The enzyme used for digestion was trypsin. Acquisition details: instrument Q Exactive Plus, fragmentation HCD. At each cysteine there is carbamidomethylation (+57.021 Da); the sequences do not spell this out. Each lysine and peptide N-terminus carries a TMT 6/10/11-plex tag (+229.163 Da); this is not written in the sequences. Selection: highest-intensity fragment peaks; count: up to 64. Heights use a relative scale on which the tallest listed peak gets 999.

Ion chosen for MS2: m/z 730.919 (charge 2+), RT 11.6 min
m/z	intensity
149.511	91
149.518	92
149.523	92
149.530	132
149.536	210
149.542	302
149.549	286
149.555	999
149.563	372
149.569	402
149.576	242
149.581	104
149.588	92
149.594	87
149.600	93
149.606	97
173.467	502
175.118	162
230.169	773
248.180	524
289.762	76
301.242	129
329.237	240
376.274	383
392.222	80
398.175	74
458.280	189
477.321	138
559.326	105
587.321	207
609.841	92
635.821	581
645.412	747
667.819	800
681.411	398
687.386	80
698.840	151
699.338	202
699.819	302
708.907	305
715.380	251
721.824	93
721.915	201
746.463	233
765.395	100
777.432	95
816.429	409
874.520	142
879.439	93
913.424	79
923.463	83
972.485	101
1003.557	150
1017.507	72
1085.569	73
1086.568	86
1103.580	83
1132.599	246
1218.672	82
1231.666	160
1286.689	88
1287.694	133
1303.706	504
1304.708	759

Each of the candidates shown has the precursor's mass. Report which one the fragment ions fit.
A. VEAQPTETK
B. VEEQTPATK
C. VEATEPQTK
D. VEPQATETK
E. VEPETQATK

B, VEEQTPATK.

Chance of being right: 99%
Marked peaks: 376.274 (y1+), 477.321 (y2+), 645.412 (y4+), 746.463 (y5+), 874.520 (y6+), 1003.557 (y7+), 1132.599 (y8+), 329.237 (b1+), 458.280 (b2+), 587.321 (b3+), 715.380 (b4+), 816.429 (b5+), 1085.569 (b8+), 301.242 (a1+), 559.326 (a3+), 687.386 (a4+), 721.915 (precursor-H2O++), 230.169 (intact tag), 1086.568 (b8+ M+1)